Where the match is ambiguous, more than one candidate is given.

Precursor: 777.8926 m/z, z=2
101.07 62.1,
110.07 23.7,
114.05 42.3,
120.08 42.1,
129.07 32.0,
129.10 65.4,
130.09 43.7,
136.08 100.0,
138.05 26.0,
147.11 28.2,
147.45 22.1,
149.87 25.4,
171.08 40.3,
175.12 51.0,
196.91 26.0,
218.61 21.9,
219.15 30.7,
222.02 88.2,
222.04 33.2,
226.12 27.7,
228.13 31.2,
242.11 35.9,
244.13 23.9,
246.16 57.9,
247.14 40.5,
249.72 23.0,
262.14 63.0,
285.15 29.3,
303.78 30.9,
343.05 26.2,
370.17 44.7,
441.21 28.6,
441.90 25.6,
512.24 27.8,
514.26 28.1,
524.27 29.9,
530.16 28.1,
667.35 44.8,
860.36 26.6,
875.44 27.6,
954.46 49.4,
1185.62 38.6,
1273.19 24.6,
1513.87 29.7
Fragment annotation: imm Q at 101.07 | b1 at 114.05 | y1-H2O at 129.10 | y1-NH3 at 130.09 | imm Y at 136.08 | y1 at 147.11 | b2 at 242.11 | y2-H2O at 244.13 | y2 at 262.14 | b3 at 370.17 | b4 at 441.21 | b5 at 512.24 | y4 at 524.27 | y10 at 1185.62
Interpretation: (+42.01)-AQQAADKYLYVDK
Chance of being right: 99%
Elemental formula: C70H107N17O23; Matched intensity: 38%; Backbone bonds with an ion: 8 of 12; Source protein: Myosin-9 (MYH9, P35579); Species: Homo sapiens; Precursor neutral mass: 1553.771 Da; Residues the ladder does not order: D6-L9, Y10-V11

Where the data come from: Organism: Homo sapiens. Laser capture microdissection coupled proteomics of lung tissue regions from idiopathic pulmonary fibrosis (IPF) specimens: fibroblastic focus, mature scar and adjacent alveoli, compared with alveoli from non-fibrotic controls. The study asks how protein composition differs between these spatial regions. Sample conditions: material: lung tissue, laser capture microdissected; clinical group: idiopathic pulmonary fibrosis. The peptides come from proteins digested with trypsin. Fragment spectra were generated by HCD and measured on Q Exactive HF.